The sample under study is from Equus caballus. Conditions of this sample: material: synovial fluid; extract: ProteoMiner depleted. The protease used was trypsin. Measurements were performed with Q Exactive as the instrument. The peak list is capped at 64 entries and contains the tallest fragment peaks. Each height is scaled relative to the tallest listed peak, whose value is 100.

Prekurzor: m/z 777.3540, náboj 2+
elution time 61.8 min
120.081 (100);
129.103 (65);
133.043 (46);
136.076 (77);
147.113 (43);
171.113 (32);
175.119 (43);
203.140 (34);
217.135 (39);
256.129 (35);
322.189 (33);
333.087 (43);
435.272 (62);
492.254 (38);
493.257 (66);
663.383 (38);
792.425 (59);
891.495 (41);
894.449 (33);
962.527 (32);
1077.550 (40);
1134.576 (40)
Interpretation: GSDC(cam)GDAVELDLFR [almost certain]
Chemical formula: C64H100N18O25S | Monoisotopic mass: 1552.6828 Da | Mass error: +6.9 ppm | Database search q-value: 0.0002 | Specificity: one end was not made by the enzyme | Stretches of unproven order: G1-C4, L10-D11
Peak annotations:
120.081 (100) (immonium F);
129.103 (65) (?);
133.043 (46) (immonium C(cam));
136.076 (77) (?);
147.113 (43) (?);
171.113 (32) (internal AV);
175.119 (43) (y1);
203.140 (34) (?);
217.135 (39) (?);
256.129 (35) (?);
322.189 (33) (y2);
333.087 (43) (internal DC(cam)G);
435.272 (62) (y3);
492.254 (38) (?);
493.257 (66) (?);
663.383 (38) (y5);
792.425 (59) (y6);
891.495 (41) (y7);
894.449 (33) (?);
962.527 (32) (y8);
1077.550 (40) (y9);
1134.576 (40) (y10)